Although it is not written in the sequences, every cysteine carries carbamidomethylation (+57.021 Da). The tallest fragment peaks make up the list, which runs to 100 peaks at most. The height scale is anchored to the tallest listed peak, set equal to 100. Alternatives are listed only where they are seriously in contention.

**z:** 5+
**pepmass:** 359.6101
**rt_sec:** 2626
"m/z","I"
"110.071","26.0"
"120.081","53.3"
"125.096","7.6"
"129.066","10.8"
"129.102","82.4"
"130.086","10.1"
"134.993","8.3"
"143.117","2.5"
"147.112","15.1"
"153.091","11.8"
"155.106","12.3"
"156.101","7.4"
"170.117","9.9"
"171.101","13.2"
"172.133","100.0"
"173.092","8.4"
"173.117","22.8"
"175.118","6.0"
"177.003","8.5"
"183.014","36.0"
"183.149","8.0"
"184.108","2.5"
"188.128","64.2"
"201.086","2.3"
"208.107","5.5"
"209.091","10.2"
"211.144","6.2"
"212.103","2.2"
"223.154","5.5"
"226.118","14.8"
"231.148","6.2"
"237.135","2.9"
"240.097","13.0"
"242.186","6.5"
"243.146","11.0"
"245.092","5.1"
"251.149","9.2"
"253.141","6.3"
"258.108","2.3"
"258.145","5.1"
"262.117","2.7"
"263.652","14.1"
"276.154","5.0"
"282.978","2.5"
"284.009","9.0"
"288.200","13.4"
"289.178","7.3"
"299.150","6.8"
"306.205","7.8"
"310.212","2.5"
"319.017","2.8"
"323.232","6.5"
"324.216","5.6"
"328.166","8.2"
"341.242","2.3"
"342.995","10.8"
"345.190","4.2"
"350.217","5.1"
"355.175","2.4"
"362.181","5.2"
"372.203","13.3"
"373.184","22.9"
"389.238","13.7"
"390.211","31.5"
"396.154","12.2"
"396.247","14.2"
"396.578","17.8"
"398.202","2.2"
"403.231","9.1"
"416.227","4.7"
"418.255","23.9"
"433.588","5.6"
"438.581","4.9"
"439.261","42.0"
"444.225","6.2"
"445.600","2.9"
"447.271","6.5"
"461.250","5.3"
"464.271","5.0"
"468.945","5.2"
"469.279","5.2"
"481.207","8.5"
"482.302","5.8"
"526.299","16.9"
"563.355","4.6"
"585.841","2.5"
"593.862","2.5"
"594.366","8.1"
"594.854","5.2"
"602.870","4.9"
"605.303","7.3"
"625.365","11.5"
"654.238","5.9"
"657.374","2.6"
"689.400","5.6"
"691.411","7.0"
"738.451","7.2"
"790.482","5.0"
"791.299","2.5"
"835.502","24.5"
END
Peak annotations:
147.112	y1 +K
276.154	y2 +E
389.238	y3 +L
526.299	y4 +H
263.652	y4²⁺
625.365	y5 +V
738.451	y6 +L
835.502	y7 +P
418.255	y7²⁺
482.302	y8²⁺ +K
602.870	y10²⁺ +QL
468.945	y12³⁺ +AE
243.146	b2 +KN
390.211	b3 +F
461.250	b4 +A
129.102	y1-H2O
130.086	y1-NH3
258.145	y2-H2O
593.862	y10-H2O²⁺
594.366	y10-NH3²⁺
226.118	b2-NH3
372.203	b3-H2O
373.184	b3-NH3
444.225	b4-NH3
310.212	PLV internal
350.217	LVH internal
447.271	PLVH internal
689.400	PLVHLE internal
110.071	imm. H
120.081	imm. F
469.279	y12³⁺ iso1
Best hit: KNFAEQLKPLVHLEK (confidence 0.99)
Mods: none
Theoretical neutral mass: 1793.0200 Da
Error: -3.2 ppm
Backbone bonds with an ion: 12 of 14
From protein: Mediator of RNA polymerase II transcription subunit 18 (MED18, Q9BUE0)
Protein positions: 187-201
Species: Homo sapiens
Neutral mass: 1793.014 Da
Residues the ladder does not order: K1-N2, Q6-L7

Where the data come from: Sample: Homo sapiens. Spectra were acquired by HCD fragmentation.